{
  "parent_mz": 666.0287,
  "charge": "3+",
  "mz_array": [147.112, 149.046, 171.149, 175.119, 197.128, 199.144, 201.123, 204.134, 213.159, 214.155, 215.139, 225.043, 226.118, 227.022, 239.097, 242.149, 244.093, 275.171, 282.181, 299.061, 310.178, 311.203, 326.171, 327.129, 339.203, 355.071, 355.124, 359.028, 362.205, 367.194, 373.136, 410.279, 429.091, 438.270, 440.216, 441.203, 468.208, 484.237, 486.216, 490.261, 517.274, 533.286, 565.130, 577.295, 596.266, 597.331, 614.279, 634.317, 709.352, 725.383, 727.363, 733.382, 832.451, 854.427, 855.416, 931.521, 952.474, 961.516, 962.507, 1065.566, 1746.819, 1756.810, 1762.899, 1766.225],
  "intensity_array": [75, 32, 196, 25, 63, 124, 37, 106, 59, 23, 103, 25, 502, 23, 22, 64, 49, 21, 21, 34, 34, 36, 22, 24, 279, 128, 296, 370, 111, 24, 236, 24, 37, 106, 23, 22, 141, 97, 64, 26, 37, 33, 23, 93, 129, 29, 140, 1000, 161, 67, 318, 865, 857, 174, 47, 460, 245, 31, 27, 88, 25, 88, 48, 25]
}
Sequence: EDQIQLPQIVVVGSQSAGK
Posterior probability: 0.99
Mods: none | Bond coverage: 15 of 18 | Source protein: Dynamin-1-like protein drp-1 (drp-1, Q8WQC9) | Protein positions: 22-40 | Species: Caenorhabditis elegans | Measured neutral mass: 1995.064 Da | Order not shown by the fragments: E1-Q3, P7-Q8
Ion assignments: 147.112 [y1]; 171.149 [internal-VV-CO]; 199.144 [internal-VV]; 204.134 [y2]; 213.159 [internal-IV]; 214.155 [internal-QI-CO]; 226.118 [internal-PQ]; 242.149 [internal-QI]; 244.093 [internal-DQ]; 275.171 [y3]; 339.203 [internal-QLP]; 355.124 [b3-H2O]; 362.205 [y4]; 367.194 [y8++]; 373.136 [b3]; 438.270 [internal-PQIV]; 468.208 [b4-H2O]; 486.216 [b4]; 490.261 [y5]; 577.295 [y6]; 596.266 [b5-H2O]; 614.279 [b5]; 634.317 [y7]; 709.352 [b6-H2O]; 727.363 [b6]; 733.382 [y8]; 832.451 [y9]; 931.521 [y10]; 952.474 [b8]; 1065.566 [b9]

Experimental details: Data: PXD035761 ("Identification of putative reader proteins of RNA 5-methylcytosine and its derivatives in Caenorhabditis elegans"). Source species: Caenorhabditis elegans. The sample: material: whole worm lysate, RNA bait pulldown; time: gravid adult; medium: NGM plates with E. coli HB101. Peptides were generated by digestion with trypsin. The instrument was Q Exactive. Multiply charged fragments may be listed at their singly charged m/z, since the data were charge-deconvoluted.